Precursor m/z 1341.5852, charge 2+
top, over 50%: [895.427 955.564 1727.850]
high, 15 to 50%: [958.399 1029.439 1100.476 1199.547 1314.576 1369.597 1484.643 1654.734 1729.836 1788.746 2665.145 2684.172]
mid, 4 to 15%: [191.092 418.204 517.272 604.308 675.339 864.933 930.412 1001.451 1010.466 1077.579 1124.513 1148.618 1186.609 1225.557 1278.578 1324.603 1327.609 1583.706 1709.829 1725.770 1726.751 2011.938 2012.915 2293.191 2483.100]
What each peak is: 418.204 y4+, 517.272 y5+, 604.308 y6+, 675.339 y7+, 895.427 y9+, 958.399 b11+, 1029.439 b12+, 1100.476 b13+, 1199.547 b14+, 1314.576 b15+, 930.412 a11+, 1001.451 a12+
Sequence: AEGGFGSTGGHAAVDGSTGGNGYASVGADR
Assignment confidence: good, 90%
PTMs: none
Calculated monoisotopic mass: 2681.1702 Da
Precursor mass error: -5.4 ppm
Explained intensity: 33%
Bonds covered: 10 of 29
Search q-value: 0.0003
Species: Streptomyces rimosus
Neutral mass: 2681.156 Da

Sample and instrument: Sample from Streptomyces rimosus subsp. rimosus. Protease for the digest: trypsin. Instrument: Q Exactive HF. Where isotope peaks gave a fragment's charge, it was converted to its singly charged m/z.